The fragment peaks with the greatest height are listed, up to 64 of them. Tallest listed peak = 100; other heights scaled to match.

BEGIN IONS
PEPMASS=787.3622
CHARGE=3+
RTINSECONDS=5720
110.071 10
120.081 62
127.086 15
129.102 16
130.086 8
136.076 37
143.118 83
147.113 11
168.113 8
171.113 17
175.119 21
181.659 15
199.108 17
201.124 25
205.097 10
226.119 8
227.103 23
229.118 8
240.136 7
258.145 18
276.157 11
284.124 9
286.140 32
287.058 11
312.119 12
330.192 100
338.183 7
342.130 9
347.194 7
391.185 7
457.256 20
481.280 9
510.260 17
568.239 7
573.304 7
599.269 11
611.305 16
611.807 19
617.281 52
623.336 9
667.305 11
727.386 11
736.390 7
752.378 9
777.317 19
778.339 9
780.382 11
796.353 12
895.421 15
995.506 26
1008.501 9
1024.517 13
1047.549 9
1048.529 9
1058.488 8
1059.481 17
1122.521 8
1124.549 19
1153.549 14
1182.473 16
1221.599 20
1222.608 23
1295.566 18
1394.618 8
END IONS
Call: GIDIDDVTHVINYQC(+57.02)PEDEK (99%)
Modifications: carbamidomethylation on C15
Molecular formula: C100H154N26O38S
Precursor mass error: +0.4 ppm
Explained intensity: 35%
Backbone bonds with an ion: 10 of 19
From protein: RNA helicase (rhlE, O05855)
Protein positions: 333-352
Protein's organism: Mycobacterium tuberculosis
Observed mass: 2359.065 Da
Peak labels: 110.071 Imm-H; 129.102 y1-H2O; 130.086 y1-NH3; 136.076 Imm-Y; 143.118 a2; 147.113 y1; 171.113 b2; 258.145 a3; 276.157 y2; 286.140 b3; 338.183 int. VTH; 342.130 int. PED; 391.185 y3; 599.269 y5-H2O; 617.281 y5; 777.317 y6; 1182.473 y9; 1295.566 y10; 1394.618 y11

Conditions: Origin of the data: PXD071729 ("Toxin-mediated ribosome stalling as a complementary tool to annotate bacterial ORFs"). This sample is of Mycobacterium tuberculosis H37Rv origin. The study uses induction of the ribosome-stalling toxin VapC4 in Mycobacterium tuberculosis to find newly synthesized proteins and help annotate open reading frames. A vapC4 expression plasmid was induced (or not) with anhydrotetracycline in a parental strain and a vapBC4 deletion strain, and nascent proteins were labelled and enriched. Digest: trypsin. MS used: Orbitrap Eclipse.